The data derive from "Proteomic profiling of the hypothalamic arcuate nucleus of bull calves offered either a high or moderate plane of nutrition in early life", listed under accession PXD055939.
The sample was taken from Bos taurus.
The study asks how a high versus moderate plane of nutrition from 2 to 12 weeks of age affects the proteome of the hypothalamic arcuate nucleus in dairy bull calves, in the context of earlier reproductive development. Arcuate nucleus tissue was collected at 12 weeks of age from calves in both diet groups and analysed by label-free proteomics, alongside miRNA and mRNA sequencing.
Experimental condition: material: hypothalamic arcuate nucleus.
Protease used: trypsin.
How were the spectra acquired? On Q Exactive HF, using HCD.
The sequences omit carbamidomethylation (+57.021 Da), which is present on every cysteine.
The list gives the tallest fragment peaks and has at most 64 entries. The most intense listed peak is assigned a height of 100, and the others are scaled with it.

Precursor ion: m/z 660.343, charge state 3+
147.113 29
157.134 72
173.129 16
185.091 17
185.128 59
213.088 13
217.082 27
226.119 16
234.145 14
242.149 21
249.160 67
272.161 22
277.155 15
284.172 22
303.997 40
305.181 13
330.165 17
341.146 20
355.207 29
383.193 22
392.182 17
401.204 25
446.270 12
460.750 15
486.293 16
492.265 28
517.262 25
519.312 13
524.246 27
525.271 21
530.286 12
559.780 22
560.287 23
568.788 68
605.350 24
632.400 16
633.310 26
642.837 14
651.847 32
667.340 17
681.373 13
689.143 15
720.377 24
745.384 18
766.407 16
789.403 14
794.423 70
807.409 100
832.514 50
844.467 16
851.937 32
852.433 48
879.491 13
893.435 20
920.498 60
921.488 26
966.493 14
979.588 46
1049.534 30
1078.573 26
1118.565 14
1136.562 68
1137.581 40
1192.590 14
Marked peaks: y1 147.113, y2 234.145, y3 305.181, y5 517.262, y12(2+) 681.373, y14(2+) 794.423, y15(2+) 851.937, b2 277.155, b3 392.182, a2 249.160, y15(2+) isotope 852.433
Best candidate: YLDPEYIDRIALPDASK 0.90
PTMs: none
Elemental formula: C90H139N21O29
Share of listed intensity explained: 19%
Bond coverage: 7 of 16
Protein match: Dynactin subunit 3 (DCTN3, Q0P5A1)
Position in protein: 67-83
Protein's organism: Bos taurus
Neutral mass: 1978.007 Da